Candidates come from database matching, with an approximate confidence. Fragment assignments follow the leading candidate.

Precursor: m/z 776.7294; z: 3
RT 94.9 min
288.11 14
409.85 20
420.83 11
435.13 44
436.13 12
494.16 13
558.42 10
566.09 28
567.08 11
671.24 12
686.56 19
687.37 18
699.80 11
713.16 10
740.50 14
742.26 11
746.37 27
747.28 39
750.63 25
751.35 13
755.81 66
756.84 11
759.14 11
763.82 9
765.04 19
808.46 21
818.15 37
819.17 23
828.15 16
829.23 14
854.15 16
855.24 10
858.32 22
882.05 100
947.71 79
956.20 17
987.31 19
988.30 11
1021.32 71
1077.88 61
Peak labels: {"288.11": "y2", "435.13": "y3", "566.09": "y4", "713.16": "y5", "828.15": "y6", "956.20": "y7", "671.24": "y10++", "858.32": "b6", "987.31": "b7", "750.63": "b11++", "808.46": "b12++", "882.05": "b13++", "947.71": "b14++", "1021.32": "b15++", "1077.88": "b16++", "436.13": "y3 M+1", "567.08": "y4 M+1", "988.30": "b7 M+1"}
Suggested sequence: [+229.1629]-LLETTAEEQQQDFMFLR
Posterior probability: 99%
Other possibilities: nothing close
Modifications: a TMT 6/10/11-plex tag on the N-terminus
Error: -0.3 ppm
Bonds covered: 9 of 16
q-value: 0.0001
From protein: tRNA methyltransferase 10 homolog C (Trmt10c, Q3UFY8)
Residues: 160-176
Protein's organism: Mus musculus
Observed mass: 2327.166 Da
Order not shown by the fragments: L1-A6, E8-Q10

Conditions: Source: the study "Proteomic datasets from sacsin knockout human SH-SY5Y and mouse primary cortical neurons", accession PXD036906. This sample is of Mus musculus origin. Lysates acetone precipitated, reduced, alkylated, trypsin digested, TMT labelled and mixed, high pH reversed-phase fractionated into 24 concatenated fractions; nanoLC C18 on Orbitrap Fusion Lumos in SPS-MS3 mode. Protein cleavage by trypsin. For these spectra the fragmentation method was CID. Fragment masses are of low resolution, good to about 0.5 m/z.